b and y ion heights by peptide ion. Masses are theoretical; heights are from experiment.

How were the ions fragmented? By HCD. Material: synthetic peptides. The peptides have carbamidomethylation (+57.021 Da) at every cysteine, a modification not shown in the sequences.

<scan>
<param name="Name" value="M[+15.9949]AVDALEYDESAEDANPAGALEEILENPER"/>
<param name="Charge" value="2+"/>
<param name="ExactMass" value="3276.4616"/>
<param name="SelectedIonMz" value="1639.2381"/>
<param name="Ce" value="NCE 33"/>
<mass>1966.935 1837.893 1722.866 1651.829 1537.786 1440.733 1369.696 1312.674 1241.637 1128.553 1024.429 999.511 909.402 870.468 757.384 746.339 644.300 617.296 515.257 504.212 433.175 401.214 318.148 219.080 175.119</mass>
<i>7 9 19 17 100 10 30 14 26 23 5 20 5 23 46 13 30 15 57 17 18 63 24 18 24</i>
<ann>"y18" "y17" "y16" "y15" "y14" "y13" "y12" "y11" "y10" "y9" "b9" "y8" "b8" "y7" "y6" "b7" "y5" "b6" "y4" "b5" "b4" "y3" "b3" "b2" "y1"</ann>
</scan>

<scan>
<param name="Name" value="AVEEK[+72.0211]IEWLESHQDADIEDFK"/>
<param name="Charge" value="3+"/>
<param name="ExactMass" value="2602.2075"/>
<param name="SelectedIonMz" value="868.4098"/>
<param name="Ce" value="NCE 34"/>
<mass>1861.824 1732.781 1546.702 1433.618 1304.575 1217.543 1217.058 1152.537 1088.016 1080.484 987.958 952.426 931.416 871.441 866.894 837.399 773.855 766.362 742.398 717.313 652.791 651.335 629.314 609.275 538.251 409.208 300.155 294.181 205.108 171.113 147.113</mass>
<i>6 14 19 32 49 36 8 7 13 27 35 30 37 5 32 22 19 14 5 15 17 36 15 13 22 30 25 100 9 78 33</i>
<ann>"y15" "y14" "y13" "y12" "y11" "y10" "y19++" "y18++" "y17++" "y9" "y16++" "y8" "y15++" "b7" "y14++" "y7" "y13++" "y6" "b6" "y12++" "y11++" "y5" "b5" "y10++" "y4" "y3" "b3" "y2" "y3++" "b2" "y1"</ann>
</scan>

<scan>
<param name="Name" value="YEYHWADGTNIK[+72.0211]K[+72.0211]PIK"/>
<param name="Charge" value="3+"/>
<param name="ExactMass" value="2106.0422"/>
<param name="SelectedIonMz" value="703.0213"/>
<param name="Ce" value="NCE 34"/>
<mass>1550.691 1350.575 1237.491 1123.448 1022.400 984.609 965.379 870.566 850.352 779.315 757.482 675.791 593.235 557.366 435.787 379.245 357.250 293.113 260.197 147.113</mass>
<i>5 15 24 9 14 23 20 27 19 21 100 5 21 59 10 7 92 12 13 45</i>
<ann>"b12" "b11" "b10" "b9" "b8" "y7" "b7" "y6" "b6" "b5" "y5" "b11++" "b4" "y4" "y6++" "y5++" "y3" "b2" "y2" "y1"</ann>
</scan>

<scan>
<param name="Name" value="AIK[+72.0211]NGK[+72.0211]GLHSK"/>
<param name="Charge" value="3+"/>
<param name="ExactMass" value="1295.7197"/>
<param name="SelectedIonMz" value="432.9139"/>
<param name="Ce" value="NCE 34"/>
<mass>1112.606 912.490 798.447 741.425 613.349 556.807 556.309 541.309 499.287 484.288 456.749 399.727 385.245 371.204 234.145 186.106 185.128 147.113</mass>
<i>5 54 62 17 3 16 7 100 2 14 6 10 23 84 60 5 18 14</i>
<ann>"y9" "y8" "y7" "y6" "y10++" "y9++" "b5" "y5" "b4" "y4" "y8++" "y7++" "b3" "y3" "y2" "y3++" "b2" "y1"</ann>
</scan>